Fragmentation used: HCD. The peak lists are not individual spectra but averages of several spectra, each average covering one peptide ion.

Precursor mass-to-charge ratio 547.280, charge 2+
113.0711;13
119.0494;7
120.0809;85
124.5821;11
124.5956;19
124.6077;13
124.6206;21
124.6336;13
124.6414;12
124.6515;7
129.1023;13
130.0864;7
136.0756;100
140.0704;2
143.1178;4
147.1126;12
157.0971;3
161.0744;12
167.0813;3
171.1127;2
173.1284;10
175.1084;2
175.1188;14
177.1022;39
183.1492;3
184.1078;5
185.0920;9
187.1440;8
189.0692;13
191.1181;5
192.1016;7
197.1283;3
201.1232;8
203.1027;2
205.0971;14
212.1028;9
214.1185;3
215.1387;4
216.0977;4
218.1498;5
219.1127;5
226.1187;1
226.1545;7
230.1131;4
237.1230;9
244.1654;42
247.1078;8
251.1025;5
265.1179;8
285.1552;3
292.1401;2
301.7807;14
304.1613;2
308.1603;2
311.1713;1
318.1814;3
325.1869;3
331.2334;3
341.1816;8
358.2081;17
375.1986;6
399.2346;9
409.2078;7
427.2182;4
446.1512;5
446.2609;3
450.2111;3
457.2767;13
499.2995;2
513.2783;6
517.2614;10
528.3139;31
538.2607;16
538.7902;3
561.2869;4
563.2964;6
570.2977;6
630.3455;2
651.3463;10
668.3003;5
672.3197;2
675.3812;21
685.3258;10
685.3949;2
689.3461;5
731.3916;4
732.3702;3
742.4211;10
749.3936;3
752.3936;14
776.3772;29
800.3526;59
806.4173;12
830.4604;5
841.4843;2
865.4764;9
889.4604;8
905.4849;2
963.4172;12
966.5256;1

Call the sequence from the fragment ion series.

The 2+ precursor ion, m/z 547.280, has neutral mass 1092.545 Da.

Start at 19.018 (water plus a proton) and follow the y series from the C-terminus:
y1 147.1126: +128.0948 = K
y2 218.1498: +71.0372 = A
y3 331.2334: +113.0836 = L/I
y4 446.2609: +115.0275 = D
y5 561.2869: +115.0260 = D
y6 689.3461: +128.0592 = Q
y7 776.3772: +87.0311 = S
y8 889.4604: +113.0832 = L/I
What remains between the final y ion and the whole peptide (MH+)? 204.09 = a gap that could be F + G

b series from the N-terminal end, starting value H+ (1.007):
b2 205.0971: +204.0898 = a gap that could be F + G
b3 318.1814: +113.0843 = L/I

Result: <gap 204.0898>LSQDDLAK, incomplete where a mass is shown. Leu and Ile weigh the same, so both are written L.

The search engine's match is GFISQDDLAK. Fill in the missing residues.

The gap of 204.0898 is GF, calculated 204.090.
The peptide's calculated mass is 1092.545 Da.

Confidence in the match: 0.99
Assignments: 147.1126 -> y1, 218.1498 -> y2, 331.2334 -> y3, 446.2609 -> y4, 561.2869 -> y5, 689.3461 -> y6, 776.3772 -> y7, 889.4604 -> y8, 205.0971 -> b2, 318.1814 -> b3, 129.1023 -> y1-18, 130.0864 -> y1-17, 201.1232 -> y2-17, 672.3197 -> y6-17, 177.1022 -> a2, 446.1512 -> internal SQDD, 120.0809 -> imm F